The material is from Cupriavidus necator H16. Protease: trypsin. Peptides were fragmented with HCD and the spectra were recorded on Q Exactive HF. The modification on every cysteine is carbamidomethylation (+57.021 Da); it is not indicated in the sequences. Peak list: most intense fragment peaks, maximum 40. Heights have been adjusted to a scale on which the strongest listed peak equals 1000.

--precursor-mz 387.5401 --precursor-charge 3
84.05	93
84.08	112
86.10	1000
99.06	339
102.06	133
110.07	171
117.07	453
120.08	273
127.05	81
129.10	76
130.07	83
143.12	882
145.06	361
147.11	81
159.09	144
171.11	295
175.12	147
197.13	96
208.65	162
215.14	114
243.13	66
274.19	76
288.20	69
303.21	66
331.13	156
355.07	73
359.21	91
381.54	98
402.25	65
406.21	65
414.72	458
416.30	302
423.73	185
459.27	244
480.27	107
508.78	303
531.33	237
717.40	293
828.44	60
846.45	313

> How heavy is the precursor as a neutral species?
Neutral mass: 1159.598 Da; formula: (m/z − 1.00728) × 3.

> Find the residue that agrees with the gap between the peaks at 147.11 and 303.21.
Taking the difference yields 156.10, in agreement with arginine (R), residue mass 156.10.

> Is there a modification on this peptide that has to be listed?
No modifications to list.

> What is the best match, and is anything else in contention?
GSGIEWDLRK - very high

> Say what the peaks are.
m/z 147.11: y1
m/z 303.21: y2
m/z 416.30: y3
m/z 208.65: y3^2+
m/z 531.33: y4
m/z 717.40: y5
m/z 359.21: y5^2+
m/z 846.45: y6
m/z 423.73: y6^2+
m/z 480.27: y7^2+
m/z 508.78: y8^2+
m/z 145.06: b2
m/z 129.10: y1-H2O
m/z 828.44: y6-H2O
m/z 414.72: y6-H2O^2+
m/z 127.05: b2-H2O
m/z 117.07: a2
m/z 381.54: p-H2O^3+
m/z 143.12: int(GI-CO)
m/z 171.11: int(GI)
m/z 215.14: int(IE-CO)
m/z 243.13: int(IE)
m/z 84.05: Imm-E-H2O
m/z 84.08: Imm-K-NH3
m/z 86.10: Imm-L/I
m/z 102.06: Imm-E
m/z 159.09: Imm-W

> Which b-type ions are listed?
b2.

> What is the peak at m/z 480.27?
The annotation at m/z 480.27 is y7^2+, which stands for the last 7 residues (IEWDLRK), charge 2+.